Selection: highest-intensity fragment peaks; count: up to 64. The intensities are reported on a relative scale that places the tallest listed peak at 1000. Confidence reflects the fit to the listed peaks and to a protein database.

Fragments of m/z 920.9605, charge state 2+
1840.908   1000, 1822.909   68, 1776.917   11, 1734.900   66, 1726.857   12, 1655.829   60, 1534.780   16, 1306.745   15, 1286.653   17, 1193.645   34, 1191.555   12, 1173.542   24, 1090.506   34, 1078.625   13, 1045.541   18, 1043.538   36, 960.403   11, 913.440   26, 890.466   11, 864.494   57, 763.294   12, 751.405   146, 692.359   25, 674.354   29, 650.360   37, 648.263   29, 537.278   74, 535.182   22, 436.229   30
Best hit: NASDM[Oxidation]IDK[hydroxyisobutyryl]LTLTFNR (90%)
Mods: oxidation on M5 and hydroxyisobutyrylation on K8
Elemental formula: C78H129N21O28S
Mass error: +1.5 ppm
Share of listed intensity explained: 83%
Protein: ATP synthase F(1) complex subunit gamma, mitochondrial (Atp5f1c, Q91VR2)
Residues: 263-277
Observed mass: 1839.906 Da
Order not shown by the fragments: S3-M5, F13-R15
Assigned peaks: [(1840.908, "parent"), (751.405, "y6"), (537.278, "y4"), (1655.829, "y13"), (864.494, "y7"), (650.360, "y5"), (1193.645, "y9"), (1090.506, "b9"), (436.229, "y3"), (648.263, "b6"), (1173.542, "b10-H2O"), (535.182, "b5"), (1306.745, "y10"), (1078.625, "y8"), (1726.857, "y14"), (763.294, "b7"), (1191.555, "b10"), (960.403, "b8-NH3")]

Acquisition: In terms of species, the sample is from Mus musculus. Experimental condition: material: kidney. Digestion: trypsin. Instrument of acquisition: timsTOF Pro. The software merged each recognised isotope cluster into one peak at charge 1.